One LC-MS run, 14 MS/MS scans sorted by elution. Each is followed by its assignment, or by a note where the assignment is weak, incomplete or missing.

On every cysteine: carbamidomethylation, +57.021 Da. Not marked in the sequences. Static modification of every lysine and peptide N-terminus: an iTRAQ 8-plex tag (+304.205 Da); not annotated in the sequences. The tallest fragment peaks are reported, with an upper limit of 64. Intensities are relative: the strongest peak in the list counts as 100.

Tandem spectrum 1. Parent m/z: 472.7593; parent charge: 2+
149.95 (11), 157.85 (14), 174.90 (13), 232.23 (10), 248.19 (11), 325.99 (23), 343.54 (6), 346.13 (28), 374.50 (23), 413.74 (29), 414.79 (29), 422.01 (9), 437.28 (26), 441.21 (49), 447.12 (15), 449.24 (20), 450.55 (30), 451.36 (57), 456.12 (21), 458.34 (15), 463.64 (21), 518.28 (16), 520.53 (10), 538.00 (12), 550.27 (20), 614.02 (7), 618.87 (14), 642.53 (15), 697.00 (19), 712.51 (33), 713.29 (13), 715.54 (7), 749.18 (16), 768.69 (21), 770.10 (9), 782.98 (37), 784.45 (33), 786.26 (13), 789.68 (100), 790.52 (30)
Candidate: unassigned

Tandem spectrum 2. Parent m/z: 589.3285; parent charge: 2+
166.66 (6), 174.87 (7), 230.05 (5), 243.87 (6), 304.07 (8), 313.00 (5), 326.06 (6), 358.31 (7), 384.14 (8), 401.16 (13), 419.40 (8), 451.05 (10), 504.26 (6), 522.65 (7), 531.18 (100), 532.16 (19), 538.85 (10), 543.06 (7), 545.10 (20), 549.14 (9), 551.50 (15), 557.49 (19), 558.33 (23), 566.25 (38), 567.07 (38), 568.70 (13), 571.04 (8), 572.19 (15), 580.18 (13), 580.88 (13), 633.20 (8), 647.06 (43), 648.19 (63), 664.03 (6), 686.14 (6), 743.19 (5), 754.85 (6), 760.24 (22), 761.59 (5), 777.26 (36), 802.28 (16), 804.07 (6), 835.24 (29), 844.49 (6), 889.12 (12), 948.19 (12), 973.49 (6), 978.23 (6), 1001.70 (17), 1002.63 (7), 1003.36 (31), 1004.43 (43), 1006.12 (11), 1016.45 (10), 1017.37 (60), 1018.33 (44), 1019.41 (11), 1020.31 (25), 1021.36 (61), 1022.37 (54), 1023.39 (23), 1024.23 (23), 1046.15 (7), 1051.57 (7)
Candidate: NDLINER (35%); alternatively AQETTPAR (10%); alternatively another sequence or form (55%)
Another sequence also explains some of the peaks.
Ion assignments, assuming the first:
166.66 6 ?
174.87 7 y1
230.05 5 ?
243.87 6 ?
304.07 8 y2
313.00 5 ?
326.06 6 ?
358.31 7 ?
384.14 8 ?
401.16 13 y3-NH3
419.40 8 ?
451.05 10 ?
504.26 6 ?
522.65 7 ?
531.18 100 y4
532.16 19 y4 iso1
538.85 10 ?
543.06 7 ?
545.10 20 ?
549.14 9 ?
551.50 15 ?
557.49 19 ?
558.33 23 ?
566.25 38 ?
567.07 38 ?
568.70 13 ?
571.04 8 ?
572.19 15 ?
580.18 13 prec-H2O++
580.88 13 ?
633.20 8 ?
647.06 43 b3
648.19 63 ?
664.03 6 ?
686.14 6 ?
743.19 5 b4-NH3
754.85 6 ?
760.24 22 b4
761.59 5 ?
777.26 36 ?
802.28 16 ?
804.07 6 ?
835.24 29 ?
844.49 6 ?
889.12 12 ?
948.19 12 ?
973.49 6 ?
978.23 6 ?
1001.70 17 ?
1002.63 7 ?
1003.36 31 b6
1004.43 43 ?
1006.12 11 ?
1016.45 10 ?
1017.37 60 ?
1018.33 44 ?
1019.41 11 ?
1020.31 25 ?
1021.36 61 ?
1022.37 54 ?
1023.39 23 ?
1024.23 23 ?
1046.15 7 ?
1051.57 7 ?

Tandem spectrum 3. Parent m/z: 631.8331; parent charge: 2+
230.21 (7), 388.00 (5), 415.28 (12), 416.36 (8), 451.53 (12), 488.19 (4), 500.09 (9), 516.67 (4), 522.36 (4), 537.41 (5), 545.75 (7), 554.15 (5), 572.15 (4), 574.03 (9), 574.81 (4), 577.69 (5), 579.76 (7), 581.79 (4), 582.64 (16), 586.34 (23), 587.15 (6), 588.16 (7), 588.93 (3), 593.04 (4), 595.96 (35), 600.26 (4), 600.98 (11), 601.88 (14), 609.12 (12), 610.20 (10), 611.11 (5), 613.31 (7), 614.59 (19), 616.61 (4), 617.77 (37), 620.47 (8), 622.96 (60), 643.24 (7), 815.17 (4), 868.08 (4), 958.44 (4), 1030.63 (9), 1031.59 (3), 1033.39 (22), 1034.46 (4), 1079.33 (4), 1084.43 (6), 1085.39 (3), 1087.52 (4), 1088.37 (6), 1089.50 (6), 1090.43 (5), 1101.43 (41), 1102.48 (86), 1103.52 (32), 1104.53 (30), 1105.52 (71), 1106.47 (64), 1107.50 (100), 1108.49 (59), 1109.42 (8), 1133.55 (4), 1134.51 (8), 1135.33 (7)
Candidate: no reliable match

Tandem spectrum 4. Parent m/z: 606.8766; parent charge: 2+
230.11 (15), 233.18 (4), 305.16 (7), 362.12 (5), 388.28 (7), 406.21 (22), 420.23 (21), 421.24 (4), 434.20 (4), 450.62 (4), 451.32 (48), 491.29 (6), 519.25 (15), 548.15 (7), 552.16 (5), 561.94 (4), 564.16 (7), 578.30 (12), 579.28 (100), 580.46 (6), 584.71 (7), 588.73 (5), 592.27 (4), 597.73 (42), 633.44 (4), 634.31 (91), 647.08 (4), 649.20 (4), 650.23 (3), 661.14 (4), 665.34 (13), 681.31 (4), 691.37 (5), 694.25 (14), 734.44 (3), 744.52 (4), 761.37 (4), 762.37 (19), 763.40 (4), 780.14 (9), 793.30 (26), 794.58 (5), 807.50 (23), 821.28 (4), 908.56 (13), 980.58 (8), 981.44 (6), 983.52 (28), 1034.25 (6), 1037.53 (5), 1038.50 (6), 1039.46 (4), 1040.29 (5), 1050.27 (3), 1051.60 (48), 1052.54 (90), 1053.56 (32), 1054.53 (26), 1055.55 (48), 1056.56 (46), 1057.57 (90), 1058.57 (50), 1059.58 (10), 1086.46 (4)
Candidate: no reliable match

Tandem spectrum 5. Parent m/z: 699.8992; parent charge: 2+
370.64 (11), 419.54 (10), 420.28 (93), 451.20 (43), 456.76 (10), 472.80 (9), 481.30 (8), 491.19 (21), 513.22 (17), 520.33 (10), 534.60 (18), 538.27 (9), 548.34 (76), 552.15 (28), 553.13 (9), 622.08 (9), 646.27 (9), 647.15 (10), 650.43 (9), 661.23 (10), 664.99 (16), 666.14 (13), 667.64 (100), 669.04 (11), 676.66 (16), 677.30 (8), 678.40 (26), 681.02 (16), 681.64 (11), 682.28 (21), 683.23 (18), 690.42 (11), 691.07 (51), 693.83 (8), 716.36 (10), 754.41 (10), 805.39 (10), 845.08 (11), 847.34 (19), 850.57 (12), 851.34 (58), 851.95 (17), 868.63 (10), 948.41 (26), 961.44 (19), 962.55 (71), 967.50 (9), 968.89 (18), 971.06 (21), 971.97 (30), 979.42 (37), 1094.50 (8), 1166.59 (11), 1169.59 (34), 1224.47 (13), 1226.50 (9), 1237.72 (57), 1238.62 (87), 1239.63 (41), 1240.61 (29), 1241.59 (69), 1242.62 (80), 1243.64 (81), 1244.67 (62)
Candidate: DQPAMTK (90%)
Elemental formula: C46[13C]14H103N15[15N]2O18S
Ion assignments:
370.64 11 ?
419.54 10 ?
420.28 93 b1
451.20 43 y1
456.76 10 ?
472.80 9 ?
481.30 8 ?
491.19 21 ?
513.22 17 ?
520.33 10 a2
534.60 18 ?
538.27 9 ?
548.34 76 b2
552.15 28 y2
553.13 9 y2 iso1
622.08 9 ?
646.27 9 ?
647.15 10 ?
650.43 9 ?
661.23 10 ?
664.99 16 ?
666.14 13 ?
667.64 100 ?
669.04 11 ?
676.66 16 ?
677.30 8 ?
678.40 26 ?
681.02 16 ?
681.64 11 ?
682.28 21 ?
683.23 18 ?
690.42 11 ?
691.07 51 prec-H2O++
693.83 8 ?
716.36 10 b4
754.41 10 y4
805.39 10 ?
845.08 11 ?
847.34 19 b5
850.57 12 ?
851.34 58 y5
851.95 17 ?
868.63 10 ?
948.41 26 b6
961.44 19 y6-H2O
962.55 71 ?
967.50 9 ?
968.89 18 ?
971.06 21 ?
971.97 30 ?
979.42 37 y6
1094.50 8 ?
1166.59 11 ?
1169.59 34 ?
1224.47 13 ?
1226.50 9 ?
1237.72 57 ?
1238.62 87 ?
1239.63 41 ?
1240.61 29 ?
1241.59 69 ?
1242.62 80 ?
1243.64 81 ?
1244.67 62 ?

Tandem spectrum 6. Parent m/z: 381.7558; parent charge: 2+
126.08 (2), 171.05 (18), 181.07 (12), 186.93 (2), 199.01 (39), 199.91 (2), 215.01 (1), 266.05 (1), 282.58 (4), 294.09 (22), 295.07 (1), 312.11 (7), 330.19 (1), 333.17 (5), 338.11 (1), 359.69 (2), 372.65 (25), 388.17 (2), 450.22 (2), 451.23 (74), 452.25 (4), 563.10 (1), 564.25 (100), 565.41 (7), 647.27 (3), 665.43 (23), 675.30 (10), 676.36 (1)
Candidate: no peptide assigned

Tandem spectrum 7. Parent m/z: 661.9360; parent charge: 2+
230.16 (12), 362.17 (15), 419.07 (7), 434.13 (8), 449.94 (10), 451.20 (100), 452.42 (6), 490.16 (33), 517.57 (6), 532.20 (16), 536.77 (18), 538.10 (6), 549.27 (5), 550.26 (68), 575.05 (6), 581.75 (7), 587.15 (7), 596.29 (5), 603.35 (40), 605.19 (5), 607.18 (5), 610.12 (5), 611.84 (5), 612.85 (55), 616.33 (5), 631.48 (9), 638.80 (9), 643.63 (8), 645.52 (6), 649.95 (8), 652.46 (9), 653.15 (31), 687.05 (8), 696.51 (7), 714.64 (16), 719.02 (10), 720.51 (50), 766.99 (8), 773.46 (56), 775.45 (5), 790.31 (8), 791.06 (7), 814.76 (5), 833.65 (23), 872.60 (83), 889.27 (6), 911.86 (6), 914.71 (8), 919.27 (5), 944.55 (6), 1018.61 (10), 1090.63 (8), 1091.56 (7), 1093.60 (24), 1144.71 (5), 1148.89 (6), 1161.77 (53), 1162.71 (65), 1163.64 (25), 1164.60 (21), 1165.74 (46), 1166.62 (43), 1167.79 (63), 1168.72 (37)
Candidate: GQLGIVK (55%); alternatively another sequence or form (45%)
Ion assignments:
230.16 12 ?
362.17 15 b1
419.07 7 ?
434.13 8 y1-NH3
449.94 10 ?
451.20 100 y1
452.42 6 ?
490.16 33 b2
517.57 6 ?
532.20 16 ?
536.77 18 ?
538.10 6 ?
549.27 5 ?
550.26 68 y2
575.05 6 ?
581.75 7 ?
587.15 7 ?
596.29 5 ?
603.35 40 b3
605.19 5 ?
607.18 5 ?
610.12 5 ?
611.84 5 ?
612.85 55 ?
616.33 5 ?
631.48 9 ?
638.80 9 ?
643.63 8 ?
645.52 6 y3-H2O
649.95 8 ?
652.46 9 ?
653.15 31 prec-H2O++
687.05 8 ?
696.51 7 ?
714.64 16 ?
719.02 10 ?
720.51 50 y4
766.99 8 ?
773.46 56 b5
775.45 5 ?
790.31 8 ?
791.06 7 ?
814.76 5 ?
833.65 23 y5
872.60 83 b6
889.27 6 ?
911.86 6 ?
914.71 8 ?
919.27 5 ?
944.55 6 y6-NH3
1018.61 10 ?
1090.63 8 ?
1091.56 7 ?
1093.60 24 ?
1144.71 5 ?
1148.89 6 ?
1161.77 53 ?
1162.71 65 ?
1163.64 25 ?
1164.60 21 ?
1165.74 46 ?
1166.62 43 ?
1167.79 63 ?
1168.72 37 ?

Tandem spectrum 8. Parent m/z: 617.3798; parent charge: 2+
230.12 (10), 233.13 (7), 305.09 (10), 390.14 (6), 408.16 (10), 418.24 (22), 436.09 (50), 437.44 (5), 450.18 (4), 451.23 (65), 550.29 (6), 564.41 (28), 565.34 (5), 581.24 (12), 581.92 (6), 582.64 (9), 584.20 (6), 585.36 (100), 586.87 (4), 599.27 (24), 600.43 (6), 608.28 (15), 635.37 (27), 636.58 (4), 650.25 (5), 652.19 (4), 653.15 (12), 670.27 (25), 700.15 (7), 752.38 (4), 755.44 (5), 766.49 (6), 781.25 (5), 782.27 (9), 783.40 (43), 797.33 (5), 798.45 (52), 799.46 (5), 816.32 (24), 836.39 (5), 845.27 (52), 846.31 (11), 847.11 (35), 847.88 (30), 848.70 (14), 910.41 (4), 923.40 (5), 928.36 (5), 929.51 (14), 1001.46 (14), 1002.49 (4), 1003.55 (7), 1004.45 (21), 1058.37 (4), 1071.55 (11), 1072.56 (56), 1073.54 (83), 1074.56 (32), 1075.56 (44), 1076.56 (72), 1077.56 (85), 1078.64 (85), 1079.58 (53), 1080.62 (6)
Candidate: unassigned

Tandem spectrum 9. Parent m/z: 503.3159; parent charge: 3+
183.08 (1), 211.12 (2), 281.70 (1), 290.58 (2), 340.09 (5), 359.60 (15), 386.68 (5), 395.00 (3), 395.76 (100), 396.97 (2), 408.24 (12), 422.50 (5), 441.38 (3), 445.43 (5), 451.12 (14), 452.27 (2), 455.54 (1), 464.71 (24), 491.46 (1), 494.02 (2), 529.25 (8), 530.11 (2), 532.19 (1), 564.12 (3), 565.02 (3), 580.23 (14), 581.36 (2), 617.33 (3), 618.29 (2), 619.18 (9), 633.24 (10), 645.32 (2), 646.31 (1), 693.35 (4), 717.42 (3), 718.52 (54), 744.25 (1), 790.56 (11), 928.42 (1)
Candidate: SINVPIEK (99%)
Elemental formula: C54[13C]14H118N16[15N]2O19
Ion assignments:
183.08 1 ?
211.12 2 ?
281.70 1 ?
290.58 2 y2++
340.09 5 ?
359.60 15 b4++
386.68 5 y4-H2O++
395.00 3 ?
395.76 100 y4++
396.97 2 ?
408.24 12 b5++
422.50 5 ?
441.38 3 ?
445.43 5 y5++
451.12 14 y1
452.27 2 y1 iso1
455.54 1 ?
464.71 24 b6++
491.46 1 ?
494.02 2 ?
529.25 8 b7++
530.11 2 ?
532.19 1 ?
564.12 3 ?
565.02 3 ?
580.23 14 y2
581.36 2 y2 iso1
617.33 3 ?
618.29 2 ?
619.18 9 b3
633.24 10 ?
645.32 2 ?
646.31 1 ?
693.35 4 y3
717.42 3 ?
718.52 54 b4
744.25 1 ?
790.56 11 y4
928.42 1 ?

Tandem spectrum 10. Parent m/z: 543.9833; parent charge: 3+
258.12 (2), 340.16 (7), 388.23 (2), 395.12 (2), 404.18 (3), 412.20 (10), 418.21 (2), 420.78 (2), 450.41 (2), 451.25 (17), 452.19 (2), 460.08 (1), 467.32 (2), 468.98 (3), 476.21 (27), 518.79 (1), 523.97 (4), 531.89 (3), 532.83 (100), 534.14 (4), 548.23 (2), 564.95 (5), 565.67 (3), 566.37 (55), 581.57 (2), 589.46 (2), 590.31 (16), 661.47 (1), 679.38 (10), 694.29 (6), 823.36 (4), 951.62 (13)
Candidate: LFEEQLDK (99%)
Elemental formula: C60[13C]14H120N16[15N]2O22
Ion assignments:
258.12 2 ?
340.16 7 y3++
388.23 2 ?
395.12 2 ?
404.18 3 y4++
412.20 10 b4++
418.21 2 ?
420.78 2 ?
450.41 2 ?
451.25 17 y1
452.19 2 y1 iso1
460.08 1 ?
467.32 2 ?
468.98 3 y5++
476.21 27 b5++
518.79 1 ?
523.97 4 b6-H2O++
531.89 3 ?
532.83 100 b6++
534.14 4 ?
548.23 2 ?
564.95 5 ?
565.67 3 ?
566.37 55 y2
581.57 2 ?
589.46 2 ?
590.31 16 b7++
661.47 1 ?
679.38 10 y3
694.29 6 b3
823.36 4 b4
951.62 13 b5

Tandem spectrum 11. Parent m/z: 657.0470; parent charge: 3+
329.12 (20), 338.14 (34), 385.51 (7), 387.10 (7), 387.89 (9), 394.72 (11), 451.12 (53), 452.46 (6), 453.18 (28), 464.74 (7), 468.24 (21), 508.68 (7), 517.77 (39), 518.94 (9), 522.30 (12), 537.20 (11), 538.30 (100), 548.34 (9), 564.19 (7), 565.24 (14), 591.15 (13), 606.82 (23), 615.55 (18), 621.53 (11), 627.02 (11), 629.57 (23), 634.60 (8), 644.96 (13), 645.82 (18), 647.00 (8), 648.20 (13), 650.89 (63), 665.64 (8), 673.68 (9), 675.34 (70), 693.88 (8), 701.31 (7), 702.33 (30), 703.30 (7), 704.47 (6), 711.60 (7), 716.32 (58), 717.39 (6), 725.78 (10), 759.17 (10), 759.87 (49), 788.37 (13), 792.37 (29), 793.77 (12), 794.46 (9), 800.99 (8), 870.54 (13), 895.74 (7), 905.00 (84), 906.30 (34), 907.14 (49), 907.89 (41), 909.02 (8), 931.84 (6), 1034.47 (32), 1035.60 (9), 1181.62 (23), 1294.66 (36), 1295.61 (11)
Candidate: ETLSGLEFLHSK (99%)
Elemental formula: C75[13C]14H145N21[15N]2O26
Ion assignments:
329.12 20 ?
338.14 34 y3++
385.51 7 ?
387.10 7 ?
387.89 9 ?
394.72 11 y4++
451.12 53 y1
452.46 6 ?
453.18 28 b6++
464.74 7 ?
468.24 21 y5++
508.68 7 b7-H2O++
517.77 39 b7++
518.94 9 ?
522.30 12 ?
537.20 11 ?
538.30 100 y2
548.34 9 ?
564.19 7 ?
565.24 14 ?
591.15 13 b8++
606.82 23 ?
615.55 18 ?
621.53 11 ?
627.02 11 ?
629.57 23 ?
634.60 8 ?
644.96 13 ?
645.82 18 ?
647.00 8 ?
648.20 13 b3 or b9++
650.89 63 prec-H2O+++
665.64 8 ?
673.68 9 ?
675.34 70 y3
693.88 8 ?
701.31 7 ?
702.33 30 ?
703.30 7 ?
704.47 6 ?
711.60 7 ?
716.32 58 b10++
717.39 6 ?
725.78 10 ?
759.17 10 ?
759.87 49 b11++
788.37 13 y4
792.37 29 b5
793.77 12 ?
794.46 9 ?
800.99 8 ?
870.54 13 ?
895.74 7 ?
905.00 84 ?
906.30 34 ?
907.14 49 ?
907.89 41 ?
909.02 8 ?
931.84 6 ?
1034.47 32 b7
1035.60 9 b7 iso1
1181.62 23 b8
1294.66 36 b9
1295.61 11 b9 iso1

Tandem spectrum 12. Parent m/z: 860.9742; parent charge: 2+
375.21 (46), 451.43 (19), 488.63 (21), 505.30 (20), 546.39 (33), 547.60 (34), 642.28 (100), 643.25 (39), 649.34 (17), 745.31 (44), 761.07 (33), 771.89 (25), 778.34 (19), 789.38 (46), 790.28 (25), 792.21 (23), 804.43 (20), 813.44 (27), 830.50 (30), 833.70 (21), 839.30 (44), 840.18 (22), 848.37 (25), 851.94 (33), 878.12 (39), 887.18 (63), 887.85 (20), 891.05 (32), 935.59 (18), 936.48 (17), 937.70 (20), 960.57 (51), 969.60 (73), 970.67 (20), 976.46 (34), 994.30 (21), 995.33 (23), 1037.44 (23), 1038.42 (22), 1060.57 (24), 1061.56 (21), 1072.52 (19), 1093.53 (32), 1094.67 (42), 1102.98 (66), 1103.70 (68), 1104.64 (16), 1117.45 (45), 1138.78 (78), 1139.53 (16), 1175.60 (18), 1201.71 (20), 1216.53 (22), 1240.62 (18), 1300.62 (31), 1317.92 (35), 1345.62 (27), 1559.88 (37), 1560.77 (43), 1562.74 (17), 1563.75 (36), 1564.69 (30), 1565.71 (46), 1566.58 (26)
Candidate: AEVGMALPCLTVR (90%)
Elemental formula: C67[13C]7H129N20[15N]O21S2
Ion assignments:
375.21 46 y3
451.43 19 ?
488.63 21 ?
505.30 20 b2
546.39 33 ?
547.60 34 ?
642.28 100 ?
643.25 39 ?
649.34 17 ?
745.31 44 y6
761.07 33 ?
771.89 25 ?
778.34 19 ?
789.38 46 ?
790.28 25 ?
792.21 23 b5
804.43 20 ?
813.44 27 ?
830.50 30 ?
833.70 21 ?
839.30 44 ?
840.18 22 ?
848.37 25 ?
851.94 33 prec-H2O++
878.12 39 ?
887.18 63 ?
887.85 20 ?
891.05 32 ?
935.59 18 ?
936.48 17 ?
937.70 20 ?
960.57 51 ?
969.60 73 ?
970.67 20 ?
976.46 34 b7
994.30 21 ?
995.33 23 ?
1037.44 23 ?
1038.42 22 ?
1060.57 24 y9
1061.56 21 ?
1072.52 19 ?
1093.53 32 ?
1094.67 42 ?
1102.98 66 ?
1103.70 68 ?
1104.64 16 ?
1117.45 45 y10
1138.78 78 ?
1139.53 16 ?
1175.60 18 ?
1201.71 20 ?
1216.53 22 y11
1240.62 18 ?
1300.62 31 ?
1317.92 35 ?
1345.62 27 y12
1559.88 37 ?
1560.77 43 ?
1562.74 17 ?
1563.75 36 ?
1564.69 30 ?
1565.71 46 ?
1566.58 26 ?

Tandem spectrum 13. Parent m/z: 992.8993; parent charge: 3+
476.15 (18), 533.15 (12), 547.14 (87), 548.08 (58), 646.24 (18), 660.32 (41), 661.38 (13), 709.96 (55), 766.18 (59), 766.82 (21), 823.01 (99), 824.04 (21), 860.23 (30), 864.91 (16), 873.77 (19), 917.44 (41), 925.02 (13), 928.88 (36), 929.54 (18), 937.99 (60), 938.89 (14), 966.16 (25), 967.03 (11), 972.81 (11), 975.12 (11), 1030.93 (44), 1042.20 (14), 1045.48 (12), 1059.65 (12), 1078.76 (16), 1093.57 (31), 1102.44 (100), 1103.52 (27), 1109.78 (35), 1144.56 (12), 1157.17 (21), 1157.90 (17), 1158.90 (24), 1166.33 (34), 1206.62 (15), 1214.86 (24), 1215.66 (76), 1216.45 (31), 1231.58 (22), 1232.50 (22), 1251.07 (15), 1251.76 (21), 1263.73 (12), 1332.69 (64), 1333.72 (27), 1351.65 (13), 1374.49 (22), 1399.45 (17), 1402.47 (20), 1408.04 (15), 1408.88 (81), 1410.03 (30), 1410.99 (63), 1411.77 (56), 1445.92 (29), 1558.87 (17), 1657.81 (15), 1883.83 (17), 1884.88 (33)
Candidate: QDLKPEVILTEGQGTLVAAETR (99%)
Elemental formula: C116[13C]14H222N34[15N]2O42
Ion assignments:
476.15 18 y4
533.15 12 ?
547.14 87 y5
548.08 58 ?
646.24 18 y6
660.32 41 b6++
661.38 13 ?
709.96 55 b7++
766.18 59 b8++
766.82 21 ?
823.01 99 b9++
824.04 21 ?
860.23 30 y8
864.91 16 ?
873.77 19 b10++
917.44 41 y9
925.02 13 ?
928.88 36 ?
929.54 18 ?
937.99 60 b11++
938.89 14 ?
966.16 25 ?
967.03 11 ?
972.81 11 ?
975.12 11 ?
1030.93 44 b13++
1042.20 14 ?
1045.48 12 y10
1059.65 12 ?
1078.76 16 ?
1093.57 31 b4
1102.44 100 y11
1103.52 27 y11 iso1
1109.78 35 b15++
1144.56 12 ?
1157.17 21 b16-H2O++
1157.90 17 ?
1158.90 24 y19++
1166.33 34 b16++
1206.62 15 ?
1214.86 24 ?
1215.66 76 b17++ or y20++
1216.45 31 ?
1231.58 22 y12
1232.50 22 ?
1251.07 15 b18++
1251.76 21 ?
1263.73 12 y21-H2O++
1332.69 64 y13
1333.72 27 y13 iso1
1351.65 13 b20++
1374.49 22 ?
1399.45 17 ?
1402.47 20 ?
1408.04 15 ?
1408.88 81 ?
1410.03 30 ?
1410.99 63 ?
1411.77 56 ?
1445.92 29 ?
1558.87 17 y15
1657.81 15 y16
1883.83 17 y18
1884.88 33 ?

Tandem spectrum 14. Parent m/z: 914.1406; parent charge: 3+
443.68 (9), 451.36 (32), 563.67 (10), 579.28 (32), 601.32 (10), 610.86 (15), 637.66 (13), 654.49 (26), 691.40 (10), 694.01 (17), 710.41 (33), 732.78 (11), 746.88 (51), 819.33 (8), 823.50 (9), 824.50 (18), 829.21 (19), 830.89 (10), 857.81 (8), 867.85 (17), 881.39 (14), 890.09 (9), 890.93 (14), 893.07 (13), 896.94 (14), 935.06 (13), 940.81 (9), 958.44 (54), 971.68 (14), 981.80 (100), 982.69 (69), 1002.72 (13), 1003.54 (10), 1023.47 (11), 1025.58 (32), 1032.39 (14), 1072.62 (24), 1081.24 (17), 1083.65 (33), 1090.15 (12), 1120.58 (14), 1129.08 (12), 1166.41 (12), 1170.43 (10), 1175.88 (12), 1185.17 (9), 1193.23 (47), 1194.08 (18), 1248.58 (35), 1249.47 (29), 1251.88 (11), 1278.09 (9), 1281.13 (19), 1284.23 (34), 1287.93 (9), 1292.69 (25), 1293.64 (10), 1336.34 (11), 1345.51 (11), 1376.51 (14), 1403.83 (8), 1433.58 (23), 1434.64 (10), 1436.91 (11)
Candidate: not identified

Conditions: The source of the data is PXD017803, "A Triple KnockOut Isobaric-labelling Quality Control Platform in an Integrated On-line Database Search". The sample analysed here came from Saccharomyces cerevisiae. Yeast digests labelled with TMTpro following the SL-TMT protocol; analysed on Orbitrap Fusion/Fusion Lumos by real-time search SPS-MS3 or high-resolution MS2. Enzyme: trypsin. Tandem mass spectra were obtained by CID. Expect fragment mass errors of up to 0.5 m/z.